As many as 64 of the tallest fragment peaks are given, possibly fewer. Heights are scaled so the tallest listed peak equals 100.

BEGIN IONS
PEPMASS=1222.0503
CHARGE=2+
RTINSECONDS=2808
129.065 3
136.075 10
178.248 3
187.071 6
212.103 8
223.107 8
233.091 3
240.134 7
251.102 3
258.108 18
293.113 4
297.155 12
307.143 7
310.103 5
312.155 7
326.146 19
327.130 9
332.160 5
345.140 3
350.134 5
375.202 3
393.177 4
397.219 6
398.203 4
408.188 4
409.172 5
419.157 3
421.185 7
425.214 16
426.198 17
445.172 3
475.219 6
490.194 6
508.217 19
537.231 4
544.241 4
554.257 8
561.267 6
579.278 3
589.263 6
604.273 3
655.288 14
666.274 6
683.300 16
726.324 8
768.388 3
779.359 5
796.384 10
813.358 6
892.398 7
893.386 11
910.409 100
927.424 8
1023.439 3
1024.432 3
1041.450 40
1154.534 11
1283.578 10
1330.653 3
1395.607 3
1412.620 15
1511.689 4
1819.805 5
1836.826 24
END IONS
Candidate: AGEYSVPNNVEEIMPSAFSNC[+57.0215]K, 95%
Monoisotopic mass: 2442.0832 Da; Intensity explained: 75%; Cleavages seen: 15 of 21; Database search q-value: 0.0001; Protein match: Cell surface protein (CUC04_01265, A0A2G9IEI3); Location: 181-202; Precursor neutral mass: 2442.086 Da
Peak annotations:
129.065: b2
136.075: imm(Y)
187.071: int(GE)
212.103: int(PN)
223.107: int(YS-CO)
233.091: int(YS-H2O)
251.102: int(YS)
258.108: b3
293.113: int(EY)
307.143: y2
326.146: int(PNN)
350.134: int(GEY)
393.177: int(SAFS)
398.203: int(SVPN)
421.185: y3
425.214: int(VPNN)
490.194: b5-H2O
508.217: y4
554.257: int(PNNVE)
589.263: b6-H2O
604.273: int(PSAFSN)
655.288: y5
683.300: int(PNNVEE)
726.324: y6
813.358: y7
892.398: y8-H2O
893.386: y8-NH3
910.409: y8
1023.439: y9-H2O
1024.432: y9-NH3
1041.450: y9
1154.534: y10
1283.578: y11
1412.620: y12
1511.689: y13
1819.805: y16-NH3
1836.826: y16

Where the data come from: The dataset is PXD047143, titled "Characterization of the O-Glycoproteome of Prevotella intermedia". Species of origin: Prevotella intermedia ATCC 25611 = DSM 20706. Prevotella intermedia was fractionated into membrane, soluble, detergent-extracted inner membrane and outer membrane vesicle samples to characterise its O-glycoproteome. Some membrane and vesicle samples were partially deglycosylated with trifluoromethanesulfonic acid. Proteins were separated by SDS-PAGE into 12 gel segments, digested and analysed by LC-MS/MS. Sample details: strain: ATCC 25611. Peptides were generated by digestion with trypsin. The instrument was Orbitrap Fusion Lumos.